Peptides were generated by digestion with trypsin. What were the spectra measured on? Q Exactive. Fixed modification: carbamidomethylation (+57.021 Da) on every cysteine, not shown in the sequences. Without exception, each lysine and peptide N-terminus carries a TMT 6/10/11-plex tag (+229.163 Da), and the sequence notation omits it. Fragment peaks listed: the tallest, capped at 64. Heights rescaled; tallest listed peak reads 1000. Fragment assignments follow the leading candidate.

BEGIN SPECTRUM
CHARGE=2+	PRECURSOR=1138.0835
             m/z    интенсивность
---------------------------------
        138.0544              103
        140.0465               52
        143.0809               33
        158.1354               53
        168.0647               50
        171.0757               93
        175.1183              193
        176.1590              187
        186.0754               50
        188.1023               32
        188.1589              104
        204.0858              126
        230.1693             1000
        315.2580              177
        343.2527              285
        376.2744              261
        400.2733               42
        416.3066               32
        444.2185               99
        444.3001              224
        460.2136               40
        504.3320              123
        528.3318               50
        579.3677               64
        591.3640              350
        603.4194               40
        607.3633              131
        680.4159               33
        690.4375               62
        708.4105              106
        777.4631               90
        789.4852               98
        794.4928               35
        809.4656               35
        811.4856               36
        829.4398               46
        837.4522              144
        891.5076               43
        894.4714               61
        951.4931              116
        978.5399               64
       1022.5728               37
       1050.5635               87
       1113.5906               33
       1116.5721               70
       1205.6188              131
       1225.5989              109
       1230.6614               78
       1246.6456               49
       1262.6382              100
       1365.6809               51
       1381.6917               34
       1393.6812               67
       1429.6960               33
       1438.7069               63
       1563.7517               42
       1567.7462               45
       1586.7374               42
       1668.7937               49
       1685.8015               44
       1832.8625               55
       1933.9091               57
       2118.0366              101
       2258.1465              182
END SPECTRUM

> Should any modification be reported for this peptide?
Nope.

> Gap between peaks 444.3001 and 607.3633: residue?
The spacing comes out at 163.0632. That corresponds to tyrosine (Y), residue mass 163.0633.

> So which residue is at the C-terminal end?
K, lysine.

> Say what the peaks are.
tag ion = 230.1693; y3 = 591.3640; b1 = 343.2527; y1 = 376.2744; b2 = 444.3001; a1 = 315.2580; b5 = 837.4522; b3 = 607.3633; y2 = 504.3320; b7 = 951.4931; y9 = 1225.5989; b4 = 708.4105; y5 = 777.4631; b8 = 1050.5635; y7 = 978.5399; a3 = 579.3677; y12 = 1438.7069; y4 = 690.4375; b6 = 894.4714; y14 = 1668.7937; y13 = 1567.7462; y6 = 891.5076; a8 = 1022.5728; y11 = 1381.6917; a4 = 680.4159; a2 = 416.3066

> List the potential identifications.
#1 LTYTEGGVSCSNSVSQK [confident, 99%]

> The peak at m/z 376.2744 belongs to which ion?
Peak at m/z 376.2744, assigned y1: the last residue (K), charge 1+.